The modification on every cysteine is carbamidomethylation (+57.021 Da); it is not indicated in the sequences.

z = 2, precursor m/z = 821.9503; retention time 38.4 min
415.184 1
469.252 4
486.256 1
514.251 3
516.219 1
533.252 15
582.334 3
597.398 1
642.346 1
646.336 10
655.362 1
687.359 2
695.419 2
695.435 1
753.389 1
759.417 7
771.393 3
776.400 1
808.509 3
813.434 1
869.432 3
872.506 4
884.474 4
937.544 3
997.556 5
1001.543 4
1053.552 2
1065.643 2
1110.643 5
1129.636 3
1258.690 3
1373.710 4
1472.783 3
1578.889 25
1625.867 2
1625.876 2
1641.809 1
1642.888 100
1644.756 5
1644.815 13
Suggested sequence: GLVDEKELIIPNM(ox)R, 99%
Theoretical neutral mass: 1641.8760 Da | Precursor error: +6.1 ppm | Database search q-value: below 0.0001 | From protein: Electron transfer flavoprotein subunit beta (D1631_11605, A0A3M7TG19) | Protein positions: 177-190
Peak annotations:
469.252 → y4-CH4SO
486.256 → a5
514.251 → b5
516.219 → y4-NH3
533.252 → y4
582.334 → y5-CH4SO
642.346 → b6
646.336 → y5
655.362 → y11-CH4SO(2+)
687.359 → y11(2+)
695.419 → y6-CH4SO
759.417 → y6
771.393 → b7
808.509 → y7-CH4SO
813.434 → precursor-NH3(2+)
872.506 → y7
884.474 → b8
937.544 → y8-CH4SO
997.556 → b9
1001.543 → y8
1065.643 → y9-CH4SO
1110.643 → b10
1129.636 → y9
1258.690 → y10
1373.710 → y11
1472.783 → y12
1642.888 → precursor

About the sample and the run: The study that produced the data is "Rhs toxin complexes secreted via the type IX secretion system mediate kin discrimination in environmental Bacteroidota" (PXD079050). Species of origin: Chryseobacterium nematophagum. Experimental condition: material: culture supernatant (secreted proteins); time: overnight culture; extract: TCA precipitation. Digestion of the proteins employed trypsin. Instrument used: timsTOF HT.